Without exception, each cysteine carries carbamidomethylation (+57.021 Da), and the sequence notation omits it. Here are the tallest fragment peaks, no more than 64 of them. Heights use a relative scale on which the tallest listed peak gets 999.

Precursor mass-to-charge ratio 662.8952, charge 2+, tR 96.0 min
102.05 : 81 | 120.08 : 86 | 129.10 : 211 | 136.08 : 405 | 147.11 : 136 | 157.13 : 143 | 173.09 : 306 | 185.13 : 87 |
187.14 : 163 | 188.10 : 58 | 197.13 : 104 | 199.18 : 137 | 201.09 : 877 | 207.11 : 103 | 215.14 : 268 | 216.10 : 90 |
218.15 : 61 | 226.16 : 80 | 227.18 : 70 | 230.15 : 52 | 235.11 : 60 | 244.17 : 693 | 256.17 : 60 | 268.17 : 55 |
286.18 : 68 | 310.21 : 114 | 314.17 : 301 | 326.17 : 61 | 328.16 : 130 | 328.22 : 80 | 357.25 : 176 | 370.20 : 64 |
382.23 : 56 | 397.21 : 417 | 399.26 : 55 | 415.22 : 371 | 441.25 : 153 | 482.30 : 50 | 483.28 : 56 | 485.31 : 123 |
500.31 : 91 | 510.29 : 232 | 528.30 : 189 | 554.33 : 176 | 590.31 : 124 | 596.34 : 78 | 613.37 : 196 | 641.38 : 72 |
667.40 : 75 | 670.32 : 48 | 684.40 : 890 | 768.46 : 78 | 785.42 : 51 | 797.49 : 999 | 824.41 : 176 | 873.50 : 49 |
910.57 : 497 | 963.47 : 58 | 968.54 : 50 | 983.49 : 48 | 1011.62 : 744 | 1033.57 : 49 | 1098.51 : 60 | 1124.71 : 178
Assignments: y1 (147.11), y2 (244.17), y3 (357.25), y4 (485.31), y5 (613.37), y6 (684.40), y7 (797.49), y8 (910.57), y9 (1011.62), y10 (1124.71), b2 (201.09), b3 (314.17), b4 (415.22), b5 (528.30), b6 (641.38), b9 (968.54), y1-H2O (129.10), y2-H2O (226.16), y5-NH3 (596.34), b4-H2O (397.21), b5-H2O (510.29), a2 (173.09), a3 (286.18), a5 (500.31), internal LA-CO (157.13), internal LA (185.13), internal IT-CO (187.14), internal IT-H2O (197.13), internal LL-CO (199.18), internal IT (215.14), internal LL (227.18), internal AQQ (328.16), internal TLLA (399.26), internal LAQQ (441.25), imm. E (102.05)
Putative IDs:
#1 AEITLLAQQLPK | 99%
Elemental formula: C60H105N15O18; Calculated monoisotopic mass: 1323.7762 Da; Mass error: -0.3 ppm; Matched intensity: 79%; Bond coverage: 10 of 11; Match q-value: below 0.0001; Measured neutral mass: 1323.776 Da; Order not shown by the fragments: A1-E2

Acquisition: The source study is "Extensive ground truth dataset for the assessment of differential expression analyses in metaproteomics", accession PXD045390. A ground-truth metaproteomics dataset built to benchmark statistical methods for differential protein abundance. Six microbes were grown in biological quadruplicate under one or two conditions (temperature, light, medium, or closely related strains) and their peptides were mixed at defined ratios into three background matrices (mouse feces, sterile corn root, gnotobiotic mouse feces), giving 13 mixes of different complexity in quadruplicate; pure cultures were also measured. Digestion: trypsin. These are HCD spectra acquired on Orbitrap Exploris 480.